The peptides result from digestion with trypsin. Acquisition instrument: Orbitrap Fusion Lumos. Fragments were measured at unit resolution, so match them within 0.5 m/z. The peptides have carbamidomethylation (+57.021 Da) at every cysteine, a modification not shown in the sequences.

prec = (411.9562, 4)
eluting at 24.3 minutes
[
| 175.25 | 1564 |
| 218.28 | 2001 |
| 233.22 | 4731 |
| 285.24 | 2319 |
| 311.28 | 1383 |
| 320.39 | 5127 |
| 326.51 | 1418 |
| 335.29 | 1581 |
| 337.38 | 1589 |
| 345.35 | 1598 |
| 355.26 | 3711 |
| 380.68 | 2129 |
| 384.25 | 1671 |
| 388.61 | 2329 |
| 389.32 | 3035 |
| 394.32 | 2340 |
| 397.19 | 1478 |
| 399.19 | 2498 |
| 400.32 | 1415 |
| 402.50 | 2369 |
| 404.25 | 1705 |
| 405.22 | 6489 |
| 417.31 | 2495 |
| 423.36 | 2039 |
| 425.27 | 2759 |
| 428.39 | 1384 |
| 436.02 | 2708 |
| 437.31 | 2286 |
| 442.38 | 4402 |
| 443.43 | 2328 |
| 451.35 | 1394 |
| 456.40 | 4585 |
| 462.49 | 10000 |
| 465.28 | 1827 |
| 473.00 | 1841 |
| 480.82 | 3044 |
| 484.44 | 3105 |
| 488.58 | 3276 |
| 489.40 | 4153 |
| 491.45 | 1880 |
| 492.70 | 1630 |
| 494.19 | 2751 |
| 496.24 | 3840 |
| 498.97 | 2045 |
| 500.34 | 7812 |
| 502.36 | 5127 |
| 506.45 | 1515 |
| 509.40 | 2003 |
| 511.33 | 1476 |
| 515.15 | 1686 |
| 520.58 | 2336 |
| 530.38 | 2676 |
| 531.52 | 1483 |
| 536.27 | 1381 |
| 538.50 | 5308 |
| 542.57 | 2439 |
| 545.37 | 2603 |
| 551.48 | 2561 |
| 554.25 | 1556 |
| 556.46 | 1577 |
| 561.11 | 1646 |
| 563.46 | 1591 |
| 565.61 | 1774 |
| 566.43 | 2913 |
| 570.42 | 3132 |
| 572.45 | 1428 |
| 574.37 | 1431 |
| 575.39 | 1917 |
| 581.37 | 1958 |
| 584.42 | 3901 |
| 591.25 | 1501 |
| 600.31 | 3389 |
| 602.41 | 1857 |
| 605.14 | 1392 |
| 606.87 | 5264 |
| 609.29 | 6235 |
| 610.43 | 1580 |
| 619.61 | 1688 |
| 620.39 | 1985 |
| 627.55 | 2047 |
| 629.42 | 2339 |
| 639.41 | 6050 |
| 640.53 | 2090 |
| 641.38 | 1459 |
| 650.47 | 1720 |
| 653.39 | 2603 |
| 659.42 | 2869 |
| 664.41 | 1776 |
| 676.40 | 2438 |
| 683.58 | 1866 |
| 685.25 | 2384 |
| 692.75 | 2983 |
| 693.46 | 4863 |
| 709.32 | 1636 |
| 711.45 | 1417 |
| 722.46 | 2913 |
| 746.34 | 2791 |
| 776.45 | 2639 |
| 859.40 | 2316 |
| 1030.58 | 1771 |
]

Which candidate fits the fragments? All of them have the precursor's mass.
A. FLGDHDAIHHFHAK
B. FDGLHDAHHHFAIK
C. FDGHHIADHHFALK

Option A. Matched fragment ions of the b and y series: 20 for A, 14 for B and 9 for C.

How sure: 99%
Marked peaks:
- 218.28: y2
- 355.26: y3
- 502.36: y4
- 639.41: y5
- 320.39: y5²⁺
- 776.45: y6
- 480.82: y8²⁺
- 538.50: y9²⁺
- 606.87: y10²⁺
- 405.22: y10³⁺
- 664.41: y11²⁺
- 462.49: y12³⁺
- 570.42: b5
- 685.25: b6
- 572.45: b10²⁺
- 233.22: a2
- 500.34: y13³⁺ or b13³⁺
- 640.53: y5 iso1